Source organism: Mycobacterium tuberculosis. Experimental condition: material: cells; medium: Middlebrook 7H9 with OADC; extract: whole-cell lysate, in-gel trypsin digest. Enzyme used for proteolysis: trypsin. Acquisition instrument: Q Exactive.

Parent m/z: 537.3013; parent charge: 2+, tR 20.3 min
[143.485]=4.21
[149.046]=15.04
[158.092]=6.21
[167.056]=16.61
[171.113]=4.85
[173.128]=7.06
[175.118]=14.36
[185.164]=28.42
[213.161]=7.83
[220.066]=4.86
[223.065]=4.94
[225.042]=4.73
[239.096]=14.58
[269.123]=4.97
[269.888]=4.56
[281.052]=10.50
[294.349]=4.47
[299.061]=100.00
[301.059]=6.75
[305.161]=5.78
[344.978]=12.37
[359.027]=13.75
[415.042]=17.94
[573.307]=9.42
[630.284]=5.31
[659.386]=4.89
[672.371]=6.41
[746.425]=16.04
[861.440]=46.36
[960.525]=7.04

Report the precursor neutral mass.
First m/z − 1.00728, then × 2: 1072.588 Da.

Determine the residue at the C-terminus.
R (arginine).

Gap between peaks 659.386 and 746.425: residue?
The observed gap, 87.039, agrees with the residue mass of serine (S), 87.032.

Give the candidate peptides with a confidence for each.
LVDSTGQVVR
Estimated confidence: 99%
Not ruled out: nothing close

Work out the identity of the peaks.
y1-NH3+ (158.092), y1+ (175.118), a2+ (185.164), b2+ (213.161), y6+ (659.386), y7+ (746.425), y8+ (861.440), y9+ (960.525)

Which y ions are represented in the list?
y1, y6, y7, y8 and y9.